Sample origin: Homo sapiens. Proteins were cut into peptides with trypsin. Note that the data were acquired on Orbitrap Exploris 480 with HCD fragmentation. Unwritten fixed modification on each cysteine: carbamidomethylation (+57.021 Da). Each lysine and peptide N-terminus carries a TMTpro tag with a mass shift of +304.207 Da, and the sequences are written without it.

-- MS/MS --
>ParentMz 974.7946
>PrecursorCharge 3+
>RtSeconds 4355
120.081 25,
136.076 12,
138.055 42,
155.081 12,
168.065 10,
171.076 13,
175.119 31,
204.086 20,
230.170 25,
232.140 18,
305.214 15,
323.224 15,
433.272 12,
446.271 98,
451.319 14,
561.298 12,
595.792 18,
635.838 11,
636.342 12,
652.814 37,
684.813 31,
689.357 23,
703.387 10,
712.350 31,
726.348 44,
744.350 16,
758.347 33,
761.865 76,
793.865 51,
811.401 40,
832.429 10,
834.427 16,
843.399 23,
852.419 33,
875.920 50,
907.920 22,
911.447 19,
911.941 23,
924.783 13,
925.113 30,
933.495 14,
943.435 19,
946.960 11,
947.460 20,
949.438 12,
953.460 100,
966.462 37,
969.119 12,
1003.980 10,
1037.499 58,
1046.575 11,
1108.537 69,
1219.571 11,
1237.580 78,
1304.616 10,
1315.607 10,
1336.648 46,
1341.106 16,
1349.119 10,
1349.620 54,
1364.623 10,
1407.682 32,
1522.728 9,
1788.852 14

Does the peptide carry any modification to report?
Affirmative: oxidation on M5.

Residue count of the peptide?
It has 22 residues.

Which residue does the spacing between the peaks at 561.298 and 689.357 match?
The peaks are 128.059 apart, matching glutamine (Q) with residue mass 128.059.

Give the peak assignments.
  175.12 y1 +R
  232.14 y2 +G
  446.27 y4 +TI
  561.30 y5 +D
  689.36 y6 +Q
  852.42 y7 +Y
  966.46 y8 +N
  1037.50 y9 +A
  1108.54 y10 +A
  1237.58 y11 +E
  1336.65 y12 +V
  1407.68 y13 +A
  433.27 b1 +Q
  684.81 b8 2+
  758.35 b9 2+ +F
  793.87 b10 2+ +A
  843.40 b11 2+ +V
  907.92 b12 2+ +E
  943.44 b13 2+ +A
  949.44 y8-NH3
  1219.57 y11-H2O
  703.39 b3-NH3
  832.43 b4-NH3
  1304.62 b8-CH4SO
  1522.73 b10-CH4SO
  953.46 prec-CH4SO 3+
  969.12 prec-NH3 3+
  120.08 immonium F
  136.08 immonium Y
  305.21 intact tag

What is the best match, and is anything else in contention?
QMREM(ox)EENFAVEAANYQDTIGR
Estimated probability: 0.98
Runners-up: n/a

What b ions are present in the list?
b1, b8, b9, b10, b11, b12 and b13.

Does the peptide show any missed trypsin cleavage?
1 missed, following R3.

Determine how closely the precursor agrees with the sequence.
The m/z should be 974.7942 in theory, so the error is +0.4 ppm.